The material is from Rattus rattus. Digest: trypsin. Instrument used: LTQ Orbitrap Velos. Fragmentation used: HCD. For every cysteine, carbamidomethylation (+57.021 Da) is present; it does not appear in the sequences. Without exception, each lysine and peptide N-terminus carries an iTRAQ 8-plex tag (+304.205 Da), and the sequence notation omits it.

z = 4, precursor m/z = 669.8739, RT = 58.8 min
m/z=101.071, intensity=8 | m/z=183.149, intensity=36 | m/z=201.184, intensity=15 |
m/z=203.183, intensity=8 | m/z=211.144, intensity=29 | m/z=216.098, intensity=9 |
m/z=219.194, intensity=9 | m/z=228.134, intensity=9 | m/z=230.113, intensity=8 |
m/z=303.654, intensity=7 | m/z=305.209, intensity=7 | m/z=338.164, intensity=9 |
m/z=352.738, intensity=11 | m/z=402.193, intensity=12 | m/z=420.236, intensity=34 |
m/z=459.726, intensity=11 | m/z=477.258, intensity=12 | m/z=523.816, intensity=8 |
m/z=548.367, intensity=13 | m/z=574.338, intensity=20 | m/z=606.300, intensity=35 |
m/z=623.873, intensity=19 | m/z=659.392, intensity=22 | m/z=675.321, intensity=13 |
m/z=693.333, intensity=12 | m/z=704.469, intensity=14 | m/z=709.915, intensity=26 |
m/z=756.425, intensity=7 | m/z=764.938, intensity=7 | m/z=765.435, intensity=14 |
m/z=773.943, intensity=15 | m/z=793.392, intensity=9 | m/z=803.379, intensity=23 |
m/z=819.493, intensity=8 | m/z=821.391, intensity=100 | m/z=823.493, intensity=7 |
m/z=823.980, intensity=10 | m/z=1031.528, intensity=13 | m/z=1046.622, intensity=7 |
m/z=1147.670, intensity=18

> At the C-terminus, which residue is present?
Lysine, i.e. K.

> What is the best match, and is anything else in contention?
N(deam)GESQPLVQTAVTNIDRPK
Confidence in the match: confident, 99%

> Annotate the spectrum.
y2+ +PK 548.367, y3+ +R 704.469, y3++ 352.738, y4+ +D 819.493, y6+ +NI 1046.622, y6++ 523.816, y7+ +T 1147.670, y7++ 574.338, y8++ +V 623.873, y9++ +A 659.392, y10++ +T 709.915, y11++ +Q 773.943, b1+ +N(deam) 420.236, b2+ +G 477.258, b3+ +E 606.300, b4+ +S 693.333, b5+ +Q 821.391, b7+ +PL 1031.528, y11-H2O++ 764.938, y11-NH3++ 765.435, b4-H2O+ 675.321, b5-H2O+ 803.379, a5+ 793.392, internal PL-CO 183.149, internal PL 211.144, internal SQ 216.098, internal VQ 228.134, internal QT 230.113, Q immonium 101.071, whole tag 305.209

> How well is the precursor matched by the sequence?
The deviation from the calculated m/z of 669.8749 is -1.4 ppm.

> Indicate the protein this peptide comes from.
Fibronectin (Fn1, P04937, Rattus norvegicus), residues 1708 to 1726 (shared; other genes: 1).

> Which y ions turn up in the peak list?
y2, y3, y4, y6, y7, y8, y9, y10 and y11.